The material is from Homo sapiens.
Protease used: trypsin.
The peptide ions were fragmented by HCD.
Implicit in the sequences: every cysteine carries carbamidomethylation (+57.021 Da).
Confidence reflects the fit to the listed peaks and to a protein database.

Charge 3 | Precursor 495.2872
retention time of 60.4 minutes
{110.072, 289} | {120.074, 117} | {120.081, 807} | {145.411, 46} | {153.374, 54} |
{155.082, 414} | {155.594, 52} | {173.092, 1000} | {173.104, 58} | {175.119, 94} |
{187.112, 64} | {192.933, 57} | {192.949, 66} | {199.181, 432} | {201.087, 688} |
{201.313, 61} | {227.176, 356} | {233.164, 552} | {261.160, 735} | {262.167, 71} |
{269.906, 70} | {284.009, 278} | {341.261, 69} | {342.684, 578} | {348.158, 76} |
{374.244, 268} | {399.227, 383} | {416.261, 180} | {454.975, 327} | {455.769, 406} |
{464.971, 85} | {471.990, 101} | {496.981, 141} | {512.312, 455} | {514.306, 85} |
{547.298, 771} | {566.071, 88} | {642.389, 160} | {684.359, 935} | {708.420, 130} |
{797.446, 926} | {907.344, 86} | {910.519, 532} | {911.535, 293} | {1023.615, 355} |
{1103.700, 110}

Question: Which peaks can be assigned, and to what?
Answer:
y(1): 175.12
y(3): 416.26
y(4): 547.30
y(5): 684.36
y(5)^2: 342.68
y(6): 797.45
y(6)^2: 399.23
y(7): 910.52
y(7)^2: 455.77
y(8): 1023.62
y(8)^2: 512.31
y(10)^2: 642.39
b(2): 201.09
b(3): 348.16
a(2): 173.09
internal LI-CO: 199.18
internal LI: 227.18
internal FL-CO: 233.16
internal FL: 261.16
internal FLI: 374.24
immonium H: 110.07
immonium F: 120.08

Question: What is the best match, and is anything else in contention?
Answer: AEFLILLHMLQR
Confidence in the match: 0.99

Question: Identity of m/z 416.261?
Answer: The ion y(3) gives the peak at m/z 416.261; it corresponds to the last 3 residues (LQR), charge 1+.

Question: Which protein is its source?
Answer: Spermatogenesis-associated protein 4 (SPATA4, Q8NEY3), residues 210 to 221.

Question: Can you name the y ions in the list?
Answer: y1, y3, y4, y5, y6, y7, y8 and y10.